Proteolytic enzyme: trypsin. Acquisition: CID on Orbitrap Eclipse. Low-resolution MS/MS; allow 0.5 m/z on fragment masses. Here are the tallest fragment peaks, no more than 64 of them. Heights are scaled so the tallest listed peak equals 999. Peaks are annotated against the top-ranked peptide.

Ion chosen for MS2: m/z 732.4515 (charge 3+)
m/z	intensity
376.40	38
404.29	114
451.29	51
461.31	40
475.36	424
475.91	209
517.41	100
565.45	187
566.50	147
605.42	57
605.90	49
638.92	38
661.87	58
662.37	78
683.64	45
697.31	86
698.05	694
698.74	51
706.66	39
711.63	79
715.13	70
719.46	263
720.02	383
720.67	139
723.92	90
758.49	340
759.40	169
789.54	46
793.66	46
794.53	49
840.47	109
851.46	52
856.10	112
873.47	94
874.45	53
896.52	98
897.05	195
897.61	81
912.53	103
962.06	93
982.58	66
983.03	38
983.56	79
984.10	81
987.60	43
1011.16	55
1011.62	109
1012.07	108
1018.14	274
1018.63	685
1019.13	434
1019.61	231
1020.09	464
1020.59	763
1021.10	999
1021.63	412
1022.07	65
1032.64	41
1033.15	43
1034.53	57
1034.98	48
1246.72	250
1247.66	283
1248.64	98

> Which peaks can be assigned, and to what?
475.36 -> b3^2, 758.49 -> y7, 719.46 -> b7^2, 1246.72 -> y11, 759.40 -> y7+i, 404.29 -> b1, 840.47 -> y12^2, 912.53 -> b11^2, 517.41 -> b2, 896.52 -> y13^2, 873.47 -> y8, 962.06 -> b12^2, 605.42 -> b5^2, 1011.16 -> b13^2, 874.45 -> y8+i, 376.40 -> a1

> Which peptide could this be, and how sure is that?
[TMTpro]-VLK[TMTpro]PYLDSGQLVVR - confident, 99%

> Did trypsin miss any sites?
None present.